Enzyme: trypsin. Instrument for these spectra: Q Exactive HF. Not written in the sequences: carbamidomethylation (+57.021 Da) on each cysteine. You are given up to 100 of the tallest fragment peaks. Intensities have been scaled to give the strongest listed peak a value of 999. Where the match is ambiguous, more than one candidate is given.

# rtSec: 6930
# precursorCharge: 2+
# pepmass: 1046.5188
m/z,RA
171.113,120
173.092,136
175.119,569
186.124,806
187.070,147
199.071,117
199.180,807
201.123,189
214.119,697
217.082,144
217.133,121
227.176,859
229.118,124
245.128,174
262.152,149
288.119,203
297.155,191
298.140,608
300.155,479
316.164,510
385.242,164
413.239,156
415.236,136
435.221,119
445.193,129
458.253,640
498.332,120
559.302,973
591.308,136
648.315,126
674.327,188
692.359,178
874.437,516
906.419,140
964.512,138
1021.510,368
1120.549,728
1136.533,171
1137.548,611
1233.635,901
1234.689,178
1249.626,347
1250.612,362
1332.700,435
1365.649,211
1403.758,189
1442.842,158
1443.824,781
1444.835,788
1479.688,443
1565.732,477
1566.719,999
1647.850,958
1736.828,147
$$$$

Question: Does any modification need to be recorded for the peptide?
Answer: Nope.

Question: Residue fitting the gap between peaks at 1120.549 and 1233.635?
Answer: gap=113.086; residue=leucine or isoleucine (L/I); residue mass=113.084

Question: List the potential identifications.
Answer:
1. DTVEPFAVLTLEESVAESR	good

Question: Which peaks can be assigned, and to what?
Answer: 1647.85 y15, 1233.64 y11, 1120.55 y10, 298.14 b3-H2O, 175.12 y1, 316.16 internal PFA, 300.16 internal VAE, 1332.70 y12, 288.12 internal AES, 245.13 y2-NH3, 262.15 y2, 217.08 b2, 906.42 y8, 415.24 internal PFAV, 445.19 b4, 199.07 b2-H2O
Likely also present: LLEGLSNDLDFSLDTPWR, charge 2, m/z 1046.02; its peaks: 227.18 b2, 413.24 b4, 458.25 y3, 559.30 y4, 674.33 y5, 874.44 y7, 1021.51 y8, 1136.53 y9, 1249.63 y10, 1565.73 y13